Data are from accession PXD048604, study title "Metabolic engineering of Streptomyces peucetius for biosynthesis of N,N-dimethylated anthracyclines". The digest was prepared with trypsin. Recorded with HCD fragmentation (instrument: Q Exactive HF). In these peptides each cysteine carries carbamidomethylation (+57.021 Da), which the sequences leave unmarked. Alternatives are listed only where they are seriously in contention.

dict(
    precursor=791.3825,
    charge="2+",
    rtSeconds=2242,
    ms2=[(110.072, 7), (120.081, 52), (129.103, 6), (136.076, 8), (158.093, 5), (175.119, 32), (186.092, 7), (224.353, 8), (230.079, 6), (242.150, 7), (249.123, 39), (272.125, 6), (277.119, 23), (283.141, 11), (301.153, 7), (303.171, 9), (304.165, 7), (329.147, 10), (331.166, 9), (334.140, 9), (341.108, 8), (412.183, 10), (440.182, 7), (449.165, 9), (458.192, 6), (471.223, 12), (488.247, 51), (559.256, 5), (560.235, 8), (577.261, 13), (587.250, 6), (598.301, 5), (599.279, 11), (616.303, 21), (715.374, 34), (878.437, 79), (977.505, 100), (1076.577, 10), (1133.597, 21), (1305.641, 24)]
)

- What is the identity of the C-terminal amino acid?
  Arginine (R)

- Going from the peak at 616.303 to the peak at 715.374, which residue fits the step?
  The residue matching the gap of 99.071 is valine (V), residue mass 99.068.

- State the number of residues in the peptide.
  Number of residues: 14.

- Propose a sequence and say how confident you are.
  FEGDGVVYVQPSER
Confidence: 99%

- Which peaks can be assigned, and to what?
  120.08 (imm. F); 136.08 (imm. Y); 158.09 (y1-NH3); 175.12 (y1); 230.08 (GDG internal); 249.12 (a2); 272.13 (DGV internal); 277.12 (b2); 304.17 (y2); 329.15 (GDGV internal); 334.14 (b3); 449.17 (b4); 471.22 (y4-NH3); 488.25 (y4); 587.25 (b6-H2O); 598.30 (y5-H2O); 599.28 (y5-NH3); 616.30 (y5); 715.37 (y6); 878.44 (y7); 977.51 (y8); 1076.58 (y9); 1133.60 (y10); 1305.64 (y12)

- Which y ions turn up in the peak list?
  y1, y2, y4, y5, y6, y7, y8, y9, y10 and y12.

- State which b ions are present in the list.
  b2, b3 and b4.

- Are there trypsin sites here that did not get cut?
  Zero.